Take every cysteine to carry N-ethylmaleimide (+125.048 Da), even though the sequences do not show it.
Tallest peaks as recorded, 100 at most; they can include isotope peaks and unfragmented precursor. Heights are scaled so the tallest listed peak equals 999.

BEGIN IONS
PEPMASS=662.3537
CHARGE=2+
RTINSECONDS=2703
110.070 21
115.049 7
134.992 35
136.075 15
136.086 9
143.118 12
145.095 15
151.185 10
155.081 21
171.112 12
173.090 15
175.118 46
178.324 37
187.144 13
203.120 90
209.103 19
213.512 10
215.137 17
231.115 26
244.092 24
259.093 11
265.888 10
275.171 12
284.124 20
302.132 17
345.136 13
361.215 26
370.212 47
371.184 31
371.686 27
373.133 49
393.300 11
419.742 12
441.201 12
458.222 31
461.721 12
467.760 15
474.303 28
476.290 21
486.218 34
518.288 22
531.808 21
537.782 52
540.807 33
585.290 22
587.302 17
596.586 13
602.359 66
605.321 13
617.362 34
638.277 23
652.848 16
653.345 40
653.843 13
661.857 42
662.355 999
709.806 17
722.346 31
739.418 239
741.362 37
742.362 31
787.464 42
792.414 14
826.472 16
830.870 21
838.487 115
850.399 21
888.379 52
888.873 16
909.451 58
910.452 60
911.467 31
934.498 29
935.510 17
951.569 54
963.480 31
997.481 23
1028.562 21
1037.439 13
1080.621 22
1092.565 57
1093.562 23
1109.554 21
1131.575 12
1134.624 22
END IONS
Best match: GGEELVHQLSVR (prob. 0.99)
Calculated monoisotopic mass: 1322.6943 Da | Error: -1.1 ppm | Explained intensity: 61% | Backbone bonds with an ion: 9 of 11 | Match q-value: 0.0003 | Order not shown by the fragments: S10-V11
Fragment assignments:
| m/z | ion |
|---|---|
| 110.070 | imm H |
| 115.049 | b2 |
| 175.118 | y1 |
| 244.092 | b3 |
| 259.093 | internal-EE |
| 345.136 | a4 |
| 361.215 | y3 |
| 370.212 | y6++ |
| 373.133 | b4 |
| 419.742 | y7++ |
| 458.222 | a5 |
| 474.303 | y4 |
| 476.290 | y8++ |
| 486.218 | b5 |
| 531.808 | y9-H2O++ |
| 540.807 | y9++ |
| 585.290 | b6 |
| 602.359 | y5 |
| 605.321 | y10++ |
| 653.345 | prec-H2O++ |
| 653.843 | prec-H2O++ isotope |
| 662.355 | prec++ |
| 722.346 | b7 |
| 739.418 | y6 |
| 838.487 | y7 |
| 850.399 | b8 |
| 951.569 | y8 |
| 963.480 | b9 |
| 1080.621 | y9 |
| 1131.575 | b11-H2O |

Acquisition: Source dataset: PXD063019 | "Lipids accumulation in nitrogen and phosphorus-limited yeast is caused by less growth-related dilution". Species listed for the study: Yarrowia lipolytica and Rhodotorula toruloides. enzyme=trypsin. Ions fragmented via HCD.